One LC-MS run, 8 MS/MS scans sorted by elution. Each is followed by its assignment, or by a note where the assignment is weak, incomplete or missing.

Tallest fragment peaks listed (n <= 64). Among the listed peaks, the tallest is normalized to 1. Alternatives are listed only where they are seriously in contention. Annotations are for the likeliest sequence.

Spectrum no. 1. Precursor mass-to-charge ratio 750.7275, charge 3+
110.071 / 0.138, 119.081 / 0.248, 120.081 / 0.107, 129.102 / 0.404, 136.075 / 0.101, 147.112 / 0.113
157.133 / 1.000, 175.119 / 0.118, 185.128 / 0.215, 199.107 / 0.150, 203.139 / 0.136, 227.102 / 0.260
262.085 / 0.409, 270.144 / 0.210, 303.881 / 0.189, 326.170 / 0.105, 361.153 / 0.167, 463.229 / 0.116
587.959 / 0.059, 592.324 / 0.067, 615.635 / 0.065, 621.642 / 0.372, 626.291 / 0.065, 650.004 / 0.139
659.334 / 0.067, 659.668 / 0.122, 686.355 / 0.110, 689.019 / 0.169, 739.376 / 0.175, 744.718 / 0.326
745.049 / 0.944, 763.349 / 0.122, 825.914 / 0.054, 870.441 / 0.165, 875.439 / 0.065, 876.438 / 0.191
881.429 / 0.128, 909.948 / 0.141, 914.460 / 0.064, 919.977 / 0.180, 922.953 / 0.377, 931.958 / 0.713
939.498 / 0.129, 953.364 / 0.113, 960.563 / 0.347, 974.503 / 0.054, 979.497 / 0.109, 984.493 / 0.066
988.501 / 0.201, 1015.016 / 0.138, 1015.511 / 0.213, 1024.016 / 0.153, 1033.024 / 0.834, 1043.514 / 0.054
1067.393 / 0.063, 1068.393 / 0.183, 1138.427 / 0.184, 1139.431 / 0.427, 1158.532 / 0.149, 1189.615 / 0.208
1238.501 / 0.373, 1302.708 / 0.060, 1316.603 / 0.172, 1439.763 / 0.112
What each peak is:
* 157.133 = a2
* 745.049 = p-NH3 3+ 13C
* 1033.024 = y18 2+
* 744.718 = p-NH3 3+
* 185.128 = b2
* 1015.511 = b18-NH3 2+
* 1189.615 = y11
* 876.438 = y8
* 919.977 = y16 2+
* 689.019 = y18 3+
* 870.441 = y15 2+
* 1024.016 = b18 2+
* 110.071 = imm H
* 1015.016 = b18-H2O 2+
* 203.139 = y2
* 763.349 = internal PEVHYH
* 463.229 = internal PEVH
* 1439.763 = y13
* 326.170 = internal PEV
* 136.075 = imm Y
* 984.493 = y17 2+
* 626.291 = internal PEVHY
* 1302.708 = y12
Call: ALPEVHYHLGQKDRETATIA via the M+1 peak
Estimated confidence: probable, 90%
Cleavages seen: 9 of 19

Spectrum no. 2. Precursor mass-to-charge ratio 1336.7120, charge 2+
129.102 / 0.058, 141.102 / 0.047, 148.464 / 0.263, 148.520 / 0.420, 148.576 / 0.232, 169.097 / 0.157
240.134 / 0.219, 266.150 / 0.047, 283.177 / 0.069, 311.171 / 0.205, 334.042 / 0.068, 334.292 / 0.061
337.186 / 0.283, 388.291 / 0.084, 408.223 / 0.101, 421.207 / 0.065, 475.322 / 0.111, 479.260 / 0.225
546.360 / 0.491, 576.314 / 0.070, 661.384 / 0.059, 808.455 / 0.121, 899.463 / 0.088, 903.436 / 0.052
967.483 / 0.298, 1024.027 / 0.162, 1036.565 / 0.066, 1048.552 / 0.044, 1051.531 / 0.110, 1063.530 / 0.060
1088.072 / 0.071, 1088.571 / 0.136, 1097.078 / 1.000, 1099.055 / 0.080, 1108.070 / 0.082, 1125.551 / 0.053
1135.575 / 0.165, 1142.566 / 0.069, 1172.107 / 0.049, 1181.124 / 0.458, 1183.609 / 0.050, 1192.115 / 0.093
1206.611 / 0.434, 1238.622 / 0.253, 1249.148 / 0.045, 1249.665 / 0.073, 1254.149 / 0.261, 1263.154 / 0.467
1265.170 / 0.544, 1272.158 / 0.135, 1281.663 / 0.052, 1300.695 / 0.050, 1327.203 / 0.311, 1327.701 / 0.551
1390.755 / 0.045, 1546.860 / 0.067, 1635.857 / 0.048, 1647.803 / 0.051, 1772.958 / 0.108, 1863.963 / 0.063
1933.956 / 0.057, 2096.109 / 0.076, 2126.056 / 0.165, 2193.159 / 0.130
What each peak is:
* 1097.078 = y19 2+
* 1327.701 = p-NH3 2+
* 1265.170 = y23 2+
* 546.360 = y5
* 1263.154 = b24 2+
* 1181.124 = y21 2+
* 1206.611 = b23 2+
* 1327.203 = p-H2O 2+
* 337.186 = internal APAP
* 1254.149 = b24-H2O 2+
* 479.260 = b6
* 240.134 = b3
* 311.171 = b4
* 2126.056 = b20
* 169.097 = internal AP
* 1088.571 = y19-NH3 2+
* 2193.159 = y19
* 808.455 = y7
* 475.322 = y4
* 1772.958 = y15
* 408.223 = b5
* 899.463 = b10
* 388.291 = y3
* 1099.055 = b21 2+
* 2096.109 = y18
* 1088.072 = y19-H2O 2+
* 576.314 = b7
* 1142.566 = b22 2+
* 283.177 = a4
* 1546.860 = y13
* 1036.565 = y9
* 421.207 = internal PPPE
* 1863.963 = b18
* 1063.530 = b20 2+
* 661.384 = y6
* 129.102 = y1-H2O
* 1125.551 = b12
* 1281.663 = b13
* 1300.695 = y24 2+
* 1635.857 = b16
* 266.150 = internal PAP
* 141.102 = internal AP-CO
* 1390.755 = y12
* 1048.552 = y18 2+
Call: AAPAPAPPPEPERPKEVEFDASKIK via the M+1 peak
Estimated confidence: secure, 99%
Cleavages seen: 18 of 24

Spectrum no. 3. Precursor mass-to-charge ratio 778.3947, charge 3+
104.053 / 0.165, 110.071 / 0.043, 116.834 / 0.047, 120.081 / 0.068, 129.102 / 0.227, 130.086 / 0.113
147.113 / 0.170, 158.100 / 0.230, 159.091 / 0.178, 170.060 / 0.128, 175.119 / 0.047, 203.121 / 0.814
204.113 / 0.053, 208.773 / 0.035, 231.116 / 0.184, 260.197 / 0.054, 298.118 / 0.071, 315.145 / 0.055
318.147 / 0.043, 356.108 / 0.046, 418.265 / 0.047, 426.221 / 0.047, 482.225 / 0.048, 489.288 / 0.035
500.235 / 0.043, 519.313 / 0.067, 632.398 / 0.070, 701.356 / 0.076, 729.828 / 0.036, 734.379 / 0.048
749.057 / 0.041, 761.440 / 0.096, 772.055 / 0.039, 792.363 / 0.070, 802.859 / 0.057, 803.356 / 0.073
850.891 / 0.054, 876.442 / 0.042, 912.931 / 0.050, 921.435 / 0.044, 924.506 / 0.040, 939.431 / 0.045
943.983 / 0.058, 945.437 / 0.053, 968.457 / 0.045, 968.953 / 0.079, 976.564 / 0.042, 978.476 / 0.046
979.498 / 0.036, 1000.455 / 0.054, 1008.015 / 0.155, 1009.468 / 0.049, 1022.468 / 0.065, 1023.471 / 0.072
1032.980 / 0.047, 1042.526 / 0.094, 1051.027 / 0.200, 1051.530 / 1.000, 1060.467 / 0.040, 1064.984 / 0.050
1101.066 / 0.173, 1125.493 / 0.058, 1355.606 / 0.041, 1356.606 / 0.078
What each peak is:
* 1051.530 = y19 2+ 13C
* 203.121 = a2
* 129.102 = y1-H2O
* 1051.027 = y19 2+
* 231.116 = b2
* 147.113 = y1
* 104.053 = imm M
* 130.086 = y1-NH3
* 761.440 = y7
* 1042.526 = y19-NH3 2+
* 1356.606 = b12 13C
* 1023.471 = b9 13C
* 632.398 = y6
* 120.081 = imm F
* 519.313 = y5
* 1022.468 = b9
* 260.197 = y2
* 418.265 = y4
* 318.147 = b3
* 976.564 = y9
* 1355.606 = b12
* 772.055 = p-NH3 3+
Call: MVSGAYRQEFGESKEITSAIK via the M+2 peak
Estimated confidence: uncertain, 55%
Lower-ranked matches: MVSGAYRQ[Deamidated]EFGESKEITSAIK via the M+1 peak - uncertain, 45%

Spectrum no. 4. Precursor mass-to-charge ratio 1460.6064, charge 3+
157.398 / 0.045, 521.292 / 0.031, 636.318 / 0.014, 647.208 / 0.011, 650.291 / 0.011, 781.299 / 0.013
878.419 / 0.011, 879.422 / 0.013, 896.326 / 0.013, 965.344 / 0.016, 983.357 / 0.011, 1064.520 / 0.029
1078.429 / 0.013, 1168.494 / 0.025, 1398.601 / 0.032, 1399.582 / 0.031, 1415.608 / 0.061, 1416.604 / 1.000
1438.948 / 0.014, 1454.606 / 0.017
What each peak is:
* 1064.520 = y9
* 1454.606 = p-NH3 3+
* 1438.948 = p-CH4SO 3+
* 650.291 = y5
Call: ALTC[Carbamidomethyl]EPGYALKDGEC[Carbamidomethyl]EDVDEC[Carbamidomethyl]AM[Oxidation]GTHTC[Carbamidomethyl]QPGFLC[Carbamidomethyl]QNTK via the M+1 peak
Estimated confidence: outside chance, 30%
Lower-ranked matches: ALTC[Carbamidomethyl]EP[Oxidation]GYALKDGEC[Carbamidomethyl]EDVDEC[Carbamidomethyl]AMGTHTC[Carbamidomethyl]QPGFLC[Carbamidomethyl]QNTK via the M+1 peak - outside chance, 20%

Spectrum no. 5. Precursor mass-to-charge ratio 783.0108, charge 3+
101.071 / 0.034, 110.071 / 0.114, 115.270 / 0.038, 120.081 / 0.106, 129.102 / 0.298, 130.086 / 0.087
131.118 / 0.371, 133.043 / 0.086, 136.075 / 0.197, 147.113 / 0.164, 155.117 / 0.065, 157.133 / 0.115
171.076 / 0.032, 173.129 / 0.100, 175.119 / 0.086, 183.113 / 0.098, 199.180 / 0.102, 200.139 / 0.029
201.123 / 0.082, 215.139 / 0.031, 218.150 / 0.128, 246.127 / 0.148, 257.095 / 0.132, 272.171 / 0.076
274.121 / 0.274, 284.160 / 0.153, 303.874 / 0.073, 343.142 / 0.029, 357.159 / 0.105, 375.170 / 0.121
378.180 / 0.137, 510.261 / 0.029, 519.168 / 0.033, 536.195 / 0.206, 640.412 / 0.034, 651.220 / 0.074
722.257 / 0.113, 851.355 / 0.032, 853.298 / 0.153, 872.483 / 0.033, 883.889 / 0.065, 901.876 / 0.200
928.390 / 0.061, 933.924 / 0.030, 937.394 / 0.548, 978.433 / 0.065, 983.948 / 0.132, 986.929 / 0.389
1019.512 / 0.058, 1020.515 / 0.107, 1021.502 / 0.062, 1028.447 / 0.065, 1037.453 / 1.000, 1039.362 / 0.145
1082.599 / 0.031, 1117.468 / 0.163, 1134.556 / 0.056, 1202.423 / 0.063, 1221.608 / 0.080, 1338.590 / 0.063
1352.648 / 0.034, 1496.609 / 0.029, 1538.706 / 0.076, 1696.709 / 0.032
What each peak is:
* 1037.453 = y18 2+
* 937.394 = y16 2+
* 986.929 = y17 2+
* 129.102 = y1-H2O
* 274.121 = b2
* 901.876 = y15 2+
* 136.075 = imm Y
* 147.113 = y1
* 1117.468 = y19 2+
* 853.298 = y7
* 246.127 = a2
* 1039.362 = y9
* 378.180 = y3
* 218.150 = y2
* 375.170 = b3
* 357.159 = b3-H2O
* 130.086 = y1-NH3
* 133.043 = imm C(cam)
* 201.123 = y2-NH3
* 1028.447 = y18-H2O 2+
* 1202.423 = y10
* 928.390 = y16-H2O 2+
* 851.355 = y14 2+
* 215.139 = internal TL
* 200.139 = y2-H2O
Call: LC[Carbamidomethyl]TVATLRETYGEM[Oxidation]AD[Dehydrated]C[Carbamidomethyl]C[Carbamidomethyl]AK
Estimated confidence: probable, 85%
Cleavages seen: 12 of 19

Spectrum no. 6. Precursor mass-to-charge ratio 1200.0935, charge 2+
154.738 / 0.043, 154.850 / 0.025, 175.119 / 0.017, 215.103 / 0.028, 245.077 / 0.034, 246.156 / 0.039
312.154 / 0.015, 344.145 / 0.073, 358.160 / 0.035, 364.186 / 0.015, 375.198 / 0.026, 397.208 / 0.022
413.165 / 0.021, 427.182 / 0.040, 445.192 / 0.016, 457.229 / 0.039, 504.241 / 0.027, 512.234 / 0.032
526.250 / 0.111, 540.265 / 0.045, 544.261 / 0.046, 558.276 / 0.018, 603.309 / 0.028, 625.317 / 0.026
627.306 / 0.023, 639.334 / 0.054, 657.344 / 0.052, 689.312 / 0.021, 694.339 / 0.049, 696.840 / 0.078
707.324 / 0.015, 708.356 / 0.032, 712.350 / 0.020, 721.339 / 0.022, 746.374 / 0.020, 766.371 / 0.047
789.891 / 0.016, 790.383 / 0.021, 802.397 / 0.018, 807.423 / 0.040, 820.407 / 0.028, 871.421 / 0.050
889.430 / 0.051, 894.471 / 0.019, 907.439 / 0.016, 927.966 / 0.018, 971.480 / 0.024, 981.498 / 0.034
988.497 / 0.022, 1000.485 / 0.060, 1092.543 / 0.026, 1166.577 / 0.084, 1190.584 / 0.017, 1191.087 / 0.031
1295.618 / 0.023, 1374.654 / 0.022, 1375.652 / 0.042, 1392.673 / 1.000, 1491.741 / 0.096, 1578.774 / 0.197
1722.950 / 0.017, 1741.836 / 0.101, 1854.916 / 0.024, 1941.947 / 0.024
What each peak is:
* 1392.673 = y12
* 1578.774 = y14
* 526.250 = b5-H2O
* 1741.836 = y15
* 1491.741 = y13
* 1166.577 = y10
* 696.840 = y12 2+
* 344.145 = b3
* 639.334 = b6-H2O
* 657.344 = b6
* 889.430 = b8-H2O
* 871.421 = y15 2+
* 766.371 = y6
* 544.261 = b5
* 1375.652 = y12-NH3
* 246.156 = y2
* 457.229 = b4
* 358.160 = internal DEL
* 245.077 = internal DE
* 981.498 = y8
* 1191.087 = p-NH3 2+
* 215.103 = b2
* 820.407 = b7
* 603.309 = y5
* 504.241 = y4
* 375.198 = y3
* 1092.543 = y19 2+
* 1941.947 = y17
* 1854.916 = y16
* 971.480 = y17 2+
* 1295.618 = y11
* 627.306 = internal PEGQSK
* 1374.654 = y12-H2O
* 988.497 = b9-H2O
* 746.374 = y13 2+
* 894.471 = y7
* 927.966 = y16 2+
* 802.397 = b7-H2O
* 1190.584 = p-H2O 2+
* 175.119 = y1
* 445.192 = internal DELS
* 907.439 = b8
* 789.891 = y14 2+
* 364.186 = internal SLY
Call: VDELSLYSVPEGQSKYVEEAR via the M+1 peak
Estimated confidence: secure, 99%
Cleavages seen: 18 of 20

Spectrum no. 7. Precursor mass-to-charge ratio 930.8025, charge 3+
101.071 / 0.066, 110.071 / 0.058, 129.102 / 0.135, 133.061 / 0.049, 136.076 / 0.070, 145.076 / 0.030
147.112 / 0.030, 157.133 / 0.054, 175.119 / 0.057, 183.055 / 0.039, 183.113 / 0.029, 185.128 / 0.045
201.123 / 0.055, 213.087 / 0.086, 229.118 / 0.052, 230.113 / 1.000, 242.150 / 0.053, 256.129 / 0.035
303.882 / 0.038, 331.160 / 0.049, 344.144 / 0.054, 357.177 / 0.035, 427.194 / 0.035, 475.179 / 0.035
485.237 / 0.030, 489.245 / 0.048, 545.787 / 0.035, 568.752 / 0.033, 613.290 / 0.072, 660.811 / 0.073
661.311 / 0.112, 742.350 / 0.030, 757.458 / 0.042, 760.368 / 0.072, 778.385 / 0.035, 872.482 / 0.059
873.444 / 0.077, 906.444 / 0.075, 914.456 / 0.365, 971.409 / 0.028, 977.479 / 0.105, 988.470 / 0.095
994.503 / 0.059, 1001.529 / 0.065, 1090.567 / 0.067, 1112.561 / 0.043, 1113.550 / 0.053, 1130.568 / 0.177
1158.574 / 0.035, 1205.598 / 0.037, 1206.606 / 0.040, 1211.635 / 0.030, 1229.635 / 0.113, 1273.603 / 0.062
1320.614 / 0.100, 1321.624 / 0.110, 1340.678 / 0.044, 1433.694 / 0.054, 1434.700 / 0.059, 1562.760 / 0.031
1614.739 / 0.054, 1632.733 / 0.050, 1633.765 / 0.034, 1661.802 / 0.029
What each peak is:
* 1130.568 = y10
* 129.102 = y1-H2O
* 1229.635 = y11
* 661.311 = b12 2+ 13C
* 1321.624 = b12 13C
* 977.479 = b9
* 1320.614 = b12
* 906.444 = b8
* 660.811 = b12 2+
* 760.368 = b7-H2O
* 1090.567 = b10
* 101.071 = imm Q
* 1001.529 = y9
* 872.482 = y8
* 1434.700 = b13 13C
* 110.071 = imm H
* 1433.694 = b13
* 344.144 = internal LDD
* 157.133 = a2
* 1113.550 = y10-NH3
* 489.245 = b9 2+
* 185.128 = b2
* 1340.678 = y12-NH3
* 1112.561 = y10-H2O
* 757.458 = y7
* 1206.606 = b11 13C
* 1205.598 = b11
* 778.385 = b7
* 357.177 = internal DLQ
* 545.787 = b10 2+
* 147.112 = y1
* 1211.635 = y11-H2O
Call: ALQEAHQQALDDLQVEEDKVNSLS[Dehydrated]K
Estimated confidence: outside chance, 30%
Lower-ranked matches: ALQEAHQQALDDLQVEEDKVNS[Dehydrated]LSK - outside chance, 30%; ALQEAHQQALDDLQVEED[Dehydrated]KVNSLSK - outside chance, 10%

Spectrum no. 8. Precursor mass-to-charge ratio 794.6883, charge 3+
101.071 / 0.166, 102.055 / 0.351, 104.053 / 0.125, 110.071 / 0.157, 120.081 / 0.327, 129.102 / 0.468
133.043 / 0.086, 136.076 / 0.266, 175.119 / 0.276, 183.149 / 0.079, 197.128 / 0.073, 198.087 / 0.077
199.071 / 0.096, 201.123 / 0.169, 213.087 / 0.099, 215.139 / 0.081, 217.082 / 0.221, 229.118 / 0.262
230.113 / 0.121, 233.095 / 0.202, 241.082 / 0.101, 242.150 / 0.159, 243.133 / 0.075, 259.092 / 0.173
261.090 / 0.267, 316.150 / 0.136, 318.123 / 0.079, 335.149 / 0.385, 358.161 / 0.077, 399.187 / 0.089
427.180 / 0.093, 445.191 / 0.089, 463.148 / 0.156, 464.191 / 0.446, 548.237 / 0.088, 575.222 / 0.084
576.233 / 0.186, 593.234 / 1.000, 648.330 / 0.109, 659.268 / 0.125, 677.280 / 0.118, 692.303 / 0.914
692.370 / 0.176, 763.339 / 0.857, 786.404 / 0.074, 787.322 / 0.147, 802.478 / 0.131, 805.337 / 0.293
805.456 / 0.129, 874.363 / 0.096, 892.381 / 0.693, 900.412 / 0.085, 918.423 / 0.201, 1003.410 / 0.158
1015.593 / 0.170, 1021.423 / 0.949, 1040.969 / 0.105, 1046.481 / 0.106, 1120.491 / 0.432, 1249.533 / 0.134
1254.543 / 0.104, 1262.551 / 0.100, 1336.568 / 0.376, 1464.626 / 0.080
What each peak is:
* 593.234 = y4
* 1021.423 = y8
* 692.303 = y5
* 763.339 = y6
* 892.381 = y7
* 464.191 = y3
* 1120.491 = y9
* 335.149 = y2
* 1336.568 = y11
* 102.055 = imm E
* 805.337 = b7
* 175.119 = y1
* 261.090 = b2
* 229.118 = internal DL
* 217.082 = internal ES
* 233.095 = a2
* 918.423 = b8
* 576.233 = b5
* 259.092 = internal EE
* 201.123 = internal DL-CO
* 101.071 = imm Q
* 242.150 = internal QL
* 1003.410 = y8-H2O
* 463.148 = b4
* 787.322 = b7-H2O
* 316.150 = internal SDL
* 1249.533 = y10
* 659.268 = b6-H2O
* 104.053 = imm M
* 230.113 = internal TQ
* 677.280 = b6
* 1046.481 = b9
* 241.082 = internal EE-H2O
* 1262.551 = b11
* 199.071 = internal ES-H2O
* 874.363 = y7-H2O
* 445.191 = internal ESDL
* 548.237 = a5
* 133.043 = imm C(cam)
* 900.412 = b8-H2O
* 575.222 = y4-H2O
* 215.139 = internal LT
* 1464.626 = y12
* 318.123 = y2-NH3
* 358.161 = internal EVE
* 197.128 = internal LT-H2O
Call: MESDLTQLQSEVEEAVQ[Deamidated]EC[Carbamidomethyl]R
Estimated confidence: secure, 99%
Cleavages seen: 17 of 19

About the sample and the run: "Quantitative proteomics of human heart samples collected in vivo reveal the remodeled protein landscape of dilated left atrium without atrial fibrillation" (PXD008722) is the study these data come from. Species of origin: Homo sapiens. Experimental condition: material: right atrium biopsy; clinical group: mitral valve regurgitation; fraction: 4. The proteins underwent trypsin digestion. The peptide ions were fragmented by HCD; the mass spectrometer was Q Exactive.